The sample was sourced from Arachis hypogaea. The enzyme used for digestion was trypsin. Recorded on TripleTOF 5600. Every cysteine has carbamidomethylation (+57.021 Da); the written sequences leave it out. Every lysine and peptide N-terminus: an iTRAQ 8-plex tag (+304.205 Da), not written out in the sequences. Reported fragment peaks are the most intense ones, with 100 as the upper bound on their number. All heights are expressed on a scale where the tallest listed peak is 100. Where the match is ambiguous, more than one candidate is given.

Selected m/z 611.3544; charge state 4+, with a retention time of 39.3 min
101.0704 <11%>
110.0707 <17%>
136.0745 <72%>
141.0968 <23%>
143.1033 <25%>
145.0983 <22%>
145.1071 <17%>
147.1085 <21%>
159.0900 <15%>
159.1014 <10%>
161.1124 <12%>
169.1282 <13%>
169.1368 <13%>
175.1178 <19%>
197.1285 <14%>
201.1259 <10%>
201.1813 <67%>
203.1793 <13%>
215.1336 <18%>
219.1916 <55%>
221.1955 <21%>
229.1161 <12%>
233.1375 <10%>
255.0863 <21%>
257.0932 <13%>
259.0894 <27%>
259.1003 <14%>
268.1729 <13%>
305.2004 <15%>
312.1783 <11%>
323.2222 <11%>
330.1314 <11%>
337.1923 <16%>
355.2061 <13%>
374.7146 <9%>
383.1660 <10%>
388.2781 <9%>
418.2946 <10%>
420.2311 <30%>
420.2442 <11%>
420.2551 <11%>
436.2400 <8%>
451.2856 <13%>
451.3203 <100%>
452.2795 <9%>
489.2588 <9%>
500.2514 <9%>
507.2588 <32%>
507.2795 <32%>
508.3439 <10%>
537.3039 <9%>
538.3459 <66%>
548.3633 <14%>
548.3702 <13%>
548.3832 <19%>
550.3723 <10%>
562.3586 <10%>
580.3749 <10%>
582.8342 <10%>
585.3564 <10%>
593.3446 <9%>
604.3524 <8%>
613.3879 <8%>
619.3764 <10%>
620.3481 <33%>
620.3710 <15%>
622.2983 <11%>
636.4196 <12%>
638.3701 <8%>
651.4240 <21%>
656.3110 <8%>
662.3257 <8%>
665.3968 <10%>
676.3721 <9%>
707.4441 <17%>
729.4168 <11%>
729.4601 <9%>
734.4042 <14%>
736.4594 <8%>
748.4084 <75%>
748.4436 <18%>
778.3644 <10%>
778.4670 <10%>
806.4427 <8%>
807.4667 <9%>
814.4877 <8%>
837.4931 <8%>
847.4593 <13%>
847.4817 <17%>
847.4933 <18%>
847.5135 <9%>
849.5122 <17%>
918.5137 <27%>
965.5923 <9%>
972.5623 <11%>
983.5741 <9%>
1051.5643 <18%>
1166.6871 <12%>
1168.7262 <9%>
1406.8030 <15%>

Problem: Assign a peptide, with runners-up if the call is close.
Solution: DSLQVAATLAPVGTYLSK [0.99]

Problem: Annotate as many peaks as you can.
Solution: y1 at 451.3203, y2 at 538.3459, y3 at 651.4240, y4 at 814.4877, y6 at 972.5623, y9++ at 620.3710, b1 at 420.2442, b2 at 507.2795, b3 at 620.3481, b4 at 748.4084, b5 at 847.4817, b6 at 918.5137, b2-H2O at 489.2588, imm Q at 101.0704, imm Y at 136.0745

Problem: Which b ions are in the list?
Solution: b1, b2, b3, b4, b5 and b6.

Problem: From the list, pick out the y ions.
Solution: y1, y2, y3, y4, y6 and y9.

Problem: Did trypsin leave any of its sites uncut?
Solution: There are none.

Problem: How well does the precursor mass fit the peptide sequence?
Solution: Error in ppm: -4.3 (calculated m/z 611.3571).